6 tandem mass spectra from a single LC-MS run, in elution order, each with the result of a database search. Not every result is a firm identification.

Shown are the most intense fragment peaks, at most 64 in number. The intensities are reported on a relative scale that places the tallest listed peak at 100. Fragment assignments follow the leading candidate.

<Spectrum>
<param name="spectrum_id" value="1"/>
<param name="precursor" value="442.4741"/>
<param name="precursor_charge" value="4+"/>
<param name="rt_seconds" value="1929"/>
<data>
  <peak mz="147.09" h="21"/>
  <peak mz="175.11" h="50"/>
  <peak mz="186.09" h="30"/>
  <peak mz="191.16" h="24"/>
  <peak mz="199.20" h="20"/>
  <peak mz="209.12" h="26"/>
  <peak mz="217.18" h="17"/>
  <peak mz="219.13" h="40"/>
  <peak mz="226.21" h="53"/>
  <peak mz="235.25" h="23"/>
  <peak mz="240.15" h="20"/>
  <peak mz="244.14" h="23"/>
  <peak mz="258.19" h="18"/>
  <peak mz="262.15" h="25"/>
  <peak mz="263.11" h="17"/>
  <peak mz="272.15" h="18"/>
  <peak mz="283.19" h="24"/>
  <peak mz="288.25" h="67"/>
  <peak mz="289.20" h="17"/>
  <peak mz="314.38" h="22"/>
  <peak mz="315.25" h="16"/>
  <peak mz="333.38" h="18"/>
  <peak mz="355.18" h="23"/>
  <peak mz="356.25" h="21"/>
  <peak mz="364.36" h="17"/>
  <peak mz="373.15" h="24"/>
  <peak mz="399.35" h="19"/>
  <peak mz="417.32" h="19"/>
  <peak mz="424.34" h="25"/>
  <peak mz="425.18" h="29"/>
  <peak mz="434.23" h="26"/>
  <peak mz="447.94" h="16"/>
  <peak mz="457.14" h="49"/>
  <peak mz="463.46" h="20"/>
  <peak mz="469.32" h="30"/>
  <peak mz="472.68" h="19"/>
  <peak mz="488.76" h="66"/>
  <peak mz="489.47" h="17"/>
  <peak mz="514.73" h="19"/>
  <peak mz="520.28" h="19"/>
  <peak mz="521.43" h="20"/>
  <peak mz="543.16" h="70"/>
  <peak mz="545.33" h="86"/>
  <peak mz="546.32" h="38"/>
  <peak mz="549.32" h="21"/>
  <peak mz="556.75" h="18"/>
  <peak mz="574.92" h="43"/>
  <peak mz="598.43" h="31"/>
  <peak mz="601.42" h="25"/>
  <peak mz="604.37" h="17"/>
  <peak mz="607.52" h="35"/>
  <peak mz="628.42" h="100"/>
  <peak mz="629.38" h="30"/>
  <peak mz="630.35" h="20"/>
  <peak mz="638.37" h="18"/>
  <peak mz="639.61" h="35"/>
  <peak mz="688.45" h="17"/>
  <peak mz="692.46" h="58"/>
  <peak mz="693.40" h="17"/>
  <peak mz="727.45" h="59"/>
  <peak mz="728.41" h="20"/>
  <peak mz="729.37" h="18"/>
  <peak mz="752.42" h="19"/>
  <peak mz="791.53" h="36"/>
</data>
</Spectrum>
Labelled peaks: y1 (175.11), a2 (219.13), y2 (288.25), y3-H2O (399.35), y3 (417.32), b9++ or y9++ (488.76), y5 (545.33), y5 13C (546.32), y11++ (574.92), b5-H2O (601.42), y12++ (639.61), y6 (692.46), y6 13C (693.40), y7 (791.53)
Best match: VFDKEGN[Deamidated]GKVM[Oxidation]GAELR
How sure: 0.85
Other possibilities: other, 0.15
Explained intensity: 32%; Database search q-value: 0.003; Residues whose order the peaks leave open: V1-K4, G6-K9, G12-A13

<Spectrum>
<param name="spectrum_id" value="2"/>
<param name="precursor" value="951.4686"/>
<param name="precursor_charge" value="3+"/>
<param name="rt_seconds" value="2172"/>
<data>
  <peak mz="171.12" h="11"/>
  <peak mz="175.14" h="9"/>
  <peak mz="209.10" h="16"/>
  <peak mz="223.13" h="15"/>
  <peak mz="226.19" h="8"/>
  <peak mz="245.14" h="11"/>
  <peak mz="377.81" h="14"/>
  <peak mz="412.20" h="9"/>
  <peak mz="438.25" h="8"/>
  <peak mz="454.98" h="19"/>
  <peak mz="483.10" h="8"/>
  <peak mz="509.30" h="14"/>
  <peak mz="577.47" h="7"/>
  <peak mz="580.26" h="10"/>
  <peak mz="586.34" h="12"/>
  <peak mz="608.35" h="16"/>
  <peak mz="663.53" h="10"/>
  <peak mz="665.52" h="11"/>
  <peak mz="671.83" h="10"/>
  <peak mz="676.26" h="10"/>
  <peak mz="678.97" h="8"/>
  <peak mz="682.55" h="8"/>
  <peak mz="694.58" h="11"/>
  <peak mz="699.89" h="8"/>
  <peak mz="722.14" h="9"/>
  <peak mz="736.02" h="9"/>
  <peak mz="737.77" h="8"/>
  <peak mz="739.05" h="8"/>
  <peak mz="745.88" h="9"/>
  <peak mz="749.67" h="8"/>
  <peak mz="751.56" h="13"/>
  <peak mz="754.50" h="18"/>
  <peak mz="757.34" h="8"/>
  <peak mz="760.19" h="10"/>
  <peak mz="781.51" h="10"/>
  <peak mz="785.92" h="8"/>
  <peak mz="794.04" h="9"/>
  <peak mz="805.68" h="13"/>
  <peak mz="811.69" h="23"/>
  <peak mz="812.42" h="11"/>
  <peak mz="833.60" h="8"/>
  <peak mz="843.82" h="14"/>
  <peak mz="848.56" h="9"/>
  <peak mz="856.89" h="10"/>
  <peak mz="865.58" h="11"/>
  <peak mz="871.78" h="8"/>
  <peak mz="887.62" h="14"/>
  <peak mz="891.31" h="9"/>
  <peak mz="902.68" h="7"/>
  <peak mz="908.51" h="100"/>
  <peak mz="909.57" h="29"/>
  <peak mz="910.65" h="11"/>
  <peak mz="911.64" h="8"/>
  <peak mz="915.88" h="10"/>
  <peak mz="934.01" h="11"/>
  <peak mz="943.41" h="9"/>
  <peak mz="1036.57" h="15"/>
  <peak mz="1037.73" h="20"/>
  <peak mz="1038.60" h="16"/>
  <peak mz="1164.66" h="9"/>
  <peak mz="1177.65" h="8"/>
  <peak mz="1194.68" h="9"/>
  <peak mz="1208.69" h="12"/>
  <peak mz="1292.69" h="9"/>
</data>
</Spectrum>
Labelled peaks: b2 (171.12), y1 (175.14), y8++ (377.81), b5 (438.25), y10++ (454.98), y6 (586.34), b7 (608.35), y16++ (682.55), y8 (754.50), y10 (908.51), y10 13C (909.57), y12 (1036.57), y13 (1164.66), y15 (1292.69)
Best match: GLP[Oxidation]GPP[Oxidation]GAVGPAGKDGEAGAQGAPGPAGPAGER
How sure: 0.35
Other possibilities: other, 0.65

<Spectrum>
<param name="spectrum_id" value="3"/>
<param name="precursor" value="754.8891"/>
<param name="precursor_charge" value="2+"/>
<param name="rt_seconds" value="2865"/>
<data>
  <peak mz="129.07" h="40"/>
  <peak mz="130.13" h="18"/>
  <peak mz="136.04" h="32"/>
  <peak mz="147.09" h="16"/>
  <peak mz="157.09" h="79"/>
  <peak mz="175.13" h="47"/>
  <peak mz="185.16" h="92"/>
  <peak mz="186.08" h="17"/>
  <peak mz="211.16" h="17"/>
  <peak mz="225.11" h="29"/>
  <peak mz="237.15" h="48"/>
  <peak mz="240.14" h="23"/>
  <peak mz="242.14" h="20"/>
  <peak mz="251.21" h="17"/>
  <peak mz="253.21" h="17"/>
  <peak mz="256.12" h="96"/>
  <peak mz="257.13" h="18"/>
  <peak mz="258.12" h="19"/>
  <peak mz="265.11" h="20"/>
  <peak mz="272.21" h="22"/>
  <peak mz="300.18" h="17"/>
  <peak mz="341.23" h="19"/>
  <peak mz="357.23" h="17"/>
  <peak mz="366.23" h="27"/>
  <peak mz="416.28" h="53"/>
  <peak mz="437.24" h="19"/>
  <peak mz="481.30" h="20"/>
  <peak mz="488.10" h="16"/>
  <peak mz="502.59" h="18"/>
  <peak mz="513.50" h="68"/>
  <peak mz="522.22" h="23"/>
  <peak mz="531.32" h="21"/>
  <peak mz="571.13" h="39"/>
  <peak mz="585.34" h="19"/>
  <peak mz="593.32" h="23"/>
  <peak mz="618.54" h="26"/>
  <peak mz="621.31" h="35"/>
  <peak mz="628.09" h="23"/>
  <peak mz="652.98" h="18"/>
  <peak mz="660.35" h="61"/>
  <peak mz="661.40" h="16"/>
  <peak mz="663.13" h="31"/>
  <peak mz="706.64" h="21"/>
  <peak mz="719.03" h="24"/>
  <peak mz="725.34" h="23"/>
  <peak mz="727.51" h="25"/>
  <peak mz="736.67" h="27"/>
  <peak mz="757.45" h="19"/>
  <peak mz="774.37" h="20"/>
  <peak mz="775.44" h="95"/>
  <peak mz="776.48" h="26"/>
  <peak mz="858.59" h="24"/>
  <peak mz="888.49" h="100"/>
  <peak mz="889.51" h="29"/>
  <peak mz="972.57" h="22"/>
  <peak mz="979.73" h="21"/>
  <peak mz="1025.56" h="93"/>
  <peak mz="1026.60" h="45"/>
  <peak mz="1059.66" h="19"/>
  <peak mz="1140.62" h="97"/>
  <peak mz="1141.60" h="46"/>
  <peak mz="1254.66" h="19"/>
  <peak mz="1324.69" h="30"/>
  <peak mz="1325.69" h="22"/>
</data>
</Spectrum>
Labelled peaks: a2 or y1-H2O (157.09), y1 (175.13), b2 (185.16), b3 (256.12), a4 (341.23), y3 (416.28), y8++ (513.50), y4 (531.32), y9++ (571.13), a6 (593.32), b6 (621.31), y5 (660.35), y5 13C (661.40), y11++ (663.13), y6 (775.44), y6 13C (776.48), y7 (888.49), y7 13C (889.51), y8 (1025.56), y8 13C (1026.60), y9 (1140.62), y9 13C (1141.60), y11 (1324.69), y11 13C (1325.69)
Best match: ALAIDHLN[Deamidated]EDQLR
How sure: 0.98
Explained intensity: 59%; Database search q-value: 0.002; Residues whose order the peaks leave open: A1-L2, Q11-L12

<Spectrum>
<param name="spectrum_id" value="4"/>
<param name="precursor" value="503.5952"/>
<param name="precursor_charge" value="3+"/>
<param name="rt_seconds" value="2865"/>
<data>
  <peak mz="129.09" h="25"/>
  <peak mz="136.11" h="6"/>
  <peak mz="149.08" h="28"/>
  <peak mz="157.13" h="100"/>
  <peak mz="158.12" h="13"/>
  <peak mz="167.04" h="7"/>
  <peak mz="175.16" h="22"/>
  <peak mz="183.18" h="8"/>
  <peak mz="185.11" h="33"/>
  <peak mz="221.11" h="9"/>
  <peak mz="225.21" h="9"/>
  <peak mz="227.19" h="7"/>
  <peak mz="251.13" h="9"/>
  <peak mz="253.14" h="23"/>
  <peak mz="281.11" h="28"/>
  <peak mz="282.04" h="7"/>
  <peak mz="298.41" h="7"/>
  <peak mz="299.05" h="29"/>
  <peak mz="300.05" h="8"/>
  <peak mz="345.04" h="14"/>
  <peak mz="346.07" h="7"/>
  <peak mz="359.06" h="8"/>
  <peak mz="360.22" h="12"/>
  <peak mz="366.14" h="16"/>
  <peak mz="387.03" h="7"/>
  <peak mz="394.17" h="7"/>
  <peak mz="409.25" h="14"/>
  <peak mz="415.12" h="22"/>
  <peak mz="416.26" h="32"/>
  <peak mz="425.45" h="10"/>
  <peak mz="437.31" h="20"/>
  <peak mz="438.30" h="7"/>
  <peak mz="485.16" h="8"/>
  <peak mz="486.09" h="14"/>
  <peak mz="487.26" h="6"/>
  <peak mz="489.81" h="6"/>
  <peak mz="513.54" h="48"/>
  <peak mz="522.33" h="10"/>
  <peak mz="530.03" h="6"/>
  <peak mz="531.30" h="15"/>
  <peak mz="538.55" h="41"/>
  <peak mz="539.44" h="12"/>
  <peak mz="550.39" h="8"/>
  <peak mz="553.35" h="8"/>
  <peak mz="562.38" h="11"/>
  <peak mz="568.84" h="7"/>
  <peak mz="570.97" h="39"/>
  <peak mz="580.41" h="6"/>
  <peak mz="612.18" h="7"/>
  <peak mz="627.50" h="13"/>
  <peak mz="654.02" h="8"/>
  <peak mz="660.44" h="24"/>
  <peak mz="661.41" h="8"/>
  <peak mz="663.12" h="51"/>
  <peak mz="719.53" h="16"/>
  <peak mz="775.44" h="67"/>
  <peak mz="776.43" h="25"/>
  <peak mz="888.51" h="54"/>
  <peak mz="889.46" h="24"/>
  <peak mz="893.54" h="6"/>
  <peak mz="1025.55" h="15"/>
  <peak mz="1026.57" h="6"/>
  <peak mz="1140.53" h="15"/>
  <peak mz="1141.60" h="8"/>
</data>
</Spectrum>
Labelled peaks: a2 or y1-H2O (157.13), y1 (175.16), b2 (185.11), y3 (416.26), b8++ (425.45), b9++ (489.81), y8++ (513.54), y4 (531.30), b10-H2O++ (538.55), y9++ (570.97), y10++ (627.50), y11-H2O++ (654.02), y5 (660.44), y5 13C (661.41), y11++ (663.12), y12++ (719.53), y6 (775.44), y6 13C (776.43), y7 (888.51), y7 13C (889.46), y8 (1025.55), y8 13C (1026.57), y9 (1140.53), y9 13C (1141.60)
Best match: ALAIDHLN[Deamidated]EDQLR
How sure: 0.98
Explained intensity: 59%; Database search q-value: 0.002; Residues whose order the peaks leave open: Q11-L12

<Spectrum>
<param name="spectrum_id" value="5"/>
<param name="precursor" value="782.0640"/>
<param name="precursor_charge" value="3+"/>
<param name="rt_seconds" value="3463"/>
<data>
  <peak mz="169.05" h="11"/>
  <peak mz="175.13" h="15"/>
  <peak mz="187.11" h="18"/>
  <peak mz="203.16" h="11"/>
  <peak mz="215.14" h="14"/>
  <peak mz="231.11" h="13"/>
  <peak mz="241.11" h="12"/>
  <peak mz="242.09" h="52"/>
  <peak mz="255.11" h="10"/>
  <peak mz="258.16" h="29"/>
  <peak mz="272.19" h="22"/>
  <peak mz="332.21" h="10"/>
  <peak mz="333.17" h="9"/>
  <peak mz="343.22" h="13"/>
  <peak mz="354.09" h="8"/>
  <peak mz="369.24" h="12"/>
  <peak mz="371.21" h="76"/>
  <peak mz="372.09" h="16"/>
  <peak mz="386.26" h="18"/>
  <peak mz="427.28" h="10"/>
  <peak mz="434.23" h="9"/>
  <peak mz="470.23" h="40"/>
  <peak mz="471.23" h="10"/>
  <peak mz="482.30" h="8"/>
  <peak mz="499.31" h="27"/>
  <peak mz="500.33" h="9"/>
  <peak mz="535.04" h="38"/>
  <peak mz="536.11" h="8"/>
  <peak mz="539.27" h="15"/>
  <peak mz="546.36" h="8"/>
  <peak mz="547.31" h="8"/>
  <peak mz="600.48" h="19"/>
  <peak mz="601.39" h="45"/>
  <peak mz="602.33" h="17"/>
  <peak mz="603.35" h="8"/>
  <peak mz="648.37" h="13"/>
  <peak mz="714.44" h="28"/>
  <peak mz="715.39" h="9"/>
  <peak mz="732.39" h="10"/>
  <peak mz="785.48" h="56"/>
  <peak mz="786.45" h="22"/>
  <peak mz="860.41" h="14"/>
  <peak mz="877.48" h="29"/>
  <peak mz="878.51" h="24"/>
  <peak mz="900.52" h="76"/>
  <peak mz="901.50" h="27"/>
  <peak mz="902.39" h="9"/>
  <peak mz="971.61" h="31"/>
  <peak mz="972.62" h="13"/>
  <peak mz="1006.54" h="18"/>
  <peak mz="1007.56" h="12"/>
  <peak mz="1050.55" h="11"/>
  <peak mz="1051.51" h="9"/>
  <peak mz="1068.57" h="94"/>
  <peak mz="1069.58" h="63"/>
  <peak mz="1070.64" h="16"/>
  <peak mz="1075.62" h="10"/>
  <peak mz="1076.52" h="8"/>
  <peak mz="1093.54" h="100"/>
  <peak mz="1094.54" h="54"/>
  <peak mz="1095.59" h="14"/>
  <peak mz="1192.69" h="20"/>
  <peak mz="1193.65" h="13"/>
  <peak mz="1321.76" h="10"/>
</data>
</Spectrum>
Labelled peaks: y1 (175.13), a2 (203.16), b2 (231.11), b3 (332.21), b4-H2O (427.28), y4-NH3 (482.30), y4 (499.31), y4 13C (500.33), y10++ (535.04), b5 (546.36), y5 (600.48), b7-H2O (732.39), y7 (785.48), y7 13C (786.45), b8-H2O (860.41), y8 (900.52), y8 13C (901.50), y9 (971.61), y9 13C (972.62), y10-H2O (1050.55), y10-H2O 13C (1051.51), y10 (1068.57), y10 13C (1069.58), b10-NH3 (1075.62)
Best match: TETITGFQVDAIPAN[Deamidated]GQTPVQR
How sure: 0.95
Explained intensity: 41%; Residues whose order the peaks leave open: T1-E2, I4-T5, G6-I12, G16-Q17, P19-Q21

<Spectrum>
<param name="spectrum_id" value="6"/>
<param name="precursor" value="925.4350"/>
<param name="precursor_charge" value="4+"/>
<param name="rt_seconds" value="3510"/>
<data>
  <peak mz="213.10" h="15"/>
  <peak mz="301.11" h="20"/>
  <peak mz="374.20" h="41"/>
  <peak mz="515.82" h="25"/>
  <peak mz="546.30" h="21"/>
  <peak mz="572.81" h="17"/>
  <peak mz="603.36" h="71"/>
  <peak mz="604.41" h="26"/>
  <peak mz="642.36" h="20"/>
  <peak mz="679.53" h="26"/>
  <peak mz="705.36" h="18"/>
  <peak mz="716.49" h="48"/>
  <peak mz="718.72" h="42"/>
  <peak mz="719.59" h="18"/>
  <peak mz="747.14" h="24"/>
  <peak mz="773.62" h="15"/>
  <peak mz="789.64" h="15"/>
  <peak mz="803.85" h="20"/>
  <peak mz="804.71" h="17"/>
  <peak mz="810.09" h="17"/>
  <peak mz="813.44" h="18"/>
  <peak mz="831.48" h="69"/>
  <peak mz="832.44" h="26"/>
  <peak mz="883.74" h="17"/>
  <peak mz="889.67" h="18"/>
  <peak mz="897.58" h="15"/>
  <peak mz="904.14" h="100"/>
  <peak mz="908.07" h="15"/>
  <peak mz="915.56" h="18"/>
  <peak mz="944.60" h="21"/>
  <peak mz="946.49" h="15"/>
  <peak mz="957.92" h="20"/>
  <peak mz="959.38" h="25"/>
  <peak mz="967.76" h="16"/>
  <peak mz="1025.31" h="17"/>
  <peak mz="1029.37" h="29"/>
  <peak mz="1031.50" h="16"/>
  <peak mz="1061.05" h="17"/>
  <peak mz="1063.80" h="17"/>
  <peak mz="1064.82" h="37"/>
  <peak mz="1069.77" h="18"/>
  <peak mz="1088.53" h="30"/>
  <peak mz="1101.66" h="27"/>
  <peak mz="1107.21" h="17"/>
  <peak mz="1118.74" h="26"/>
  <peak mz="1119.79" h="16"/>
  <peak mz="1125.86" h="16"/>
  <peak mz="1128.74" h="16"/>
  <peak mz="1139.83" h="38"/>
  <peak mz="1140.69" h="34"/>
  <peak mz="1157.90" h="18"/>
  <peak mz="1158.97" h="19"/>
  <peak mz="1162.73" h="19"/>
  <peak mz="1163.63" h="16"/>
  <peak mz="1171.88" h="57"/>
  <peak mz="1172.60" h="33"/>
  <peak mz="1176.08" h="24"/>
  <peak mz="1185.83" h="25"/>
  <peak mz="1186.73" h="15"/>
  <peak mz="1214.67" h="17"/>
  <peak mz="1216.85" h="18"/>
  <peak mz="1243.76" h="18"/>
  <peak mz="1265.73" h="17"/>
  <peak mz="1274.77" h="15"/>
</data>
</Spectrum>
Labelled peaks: y4 (374.20), b9++ (515.82), y6 (546.30), y7 (603.36), y7 13C (604.41), y15++ (679.53), y8 (716.49), b7-H2O or y9-H2O (813.44), y9 or b7 (831.48), y10 (944.60), b18++ (957.92), b8 (959.38), y11 (1031.50), y12 (1088.53), b10 (1101.66), b21++ (1107.21), y24++ (1128.74), b22-H2O++ (1162.73), b22++ or y35+++ (1171.88), y25++ (1185.83), b11 (1214.67)
Best match: ADLM[Oxidation]DRLQAALDNEAGGRPAMEPGN[Deamidated]GSLDLGGDAAGR
How sure: 0.70
Other possibilities: ADLM[Oxidation]DRLQAALDN[Deamidated]EAGGRPAMEPGNGSLDLGGDAAGR, 0.10; other, 0.20

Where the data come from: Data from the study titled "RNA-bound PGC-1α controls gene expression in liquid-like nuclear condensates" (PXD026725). Derived from Mus musculus. The proteins were cleaved with trypsin. Low-resolution MS/MS; allow 0.5 m/z on fragment masses.